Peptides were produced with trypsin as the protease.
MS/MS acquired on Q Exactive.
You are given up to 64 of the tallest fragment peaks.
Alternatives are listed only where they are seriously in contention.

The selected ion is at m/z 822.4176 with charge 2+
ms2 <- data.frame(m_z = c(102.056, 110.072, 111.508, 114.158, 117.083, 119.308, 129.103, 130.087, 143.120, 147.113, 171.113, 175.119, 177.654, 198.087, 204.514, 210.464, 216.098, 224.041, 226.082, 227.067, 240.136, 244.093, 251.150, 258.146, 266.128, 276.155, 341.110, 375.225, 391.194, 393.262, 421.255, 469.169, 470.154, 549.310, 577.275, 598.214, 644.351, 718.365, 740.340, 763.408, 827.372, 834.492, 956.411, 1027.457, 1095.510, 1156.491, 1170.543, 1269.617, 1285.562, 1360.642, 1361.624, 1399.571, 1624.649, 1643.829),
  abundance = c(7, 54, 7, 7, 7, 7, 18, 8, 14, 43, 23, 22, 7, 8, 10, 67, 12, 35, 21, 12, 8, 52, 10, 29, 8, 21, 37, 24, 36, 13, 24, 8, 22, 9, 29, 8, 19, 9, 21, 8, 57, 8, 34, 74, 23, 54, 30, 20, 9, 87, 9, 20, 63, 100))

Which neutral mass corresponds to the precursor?
First m/z − 1.00728, then × 2: 1642.821 Da.

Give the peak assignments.
y1 +K: 147.113
y2 +E: 276.155
y3 +V: 375.225
y6 +DEV: 718.365
y9 +DVY: 1095.510
y11 +HQ: 1360.642
b2 +AV: 171.113
b4 +IH: 421.255
b5 +Q: 549.310
b7 +DV: 763.408
b10 +YDE: 1170.543
b11 +V: 1269.617
y1-H2O: 129.103
y1-NH3: 130.087
y2-H2O: 258.146
a2: 143.120
a4: 393.262
parent: 1643.829
imm. E: 102.056
imm. H: 110.072

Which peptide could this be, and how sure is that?
AVIHQDVYDEVVEK (secure)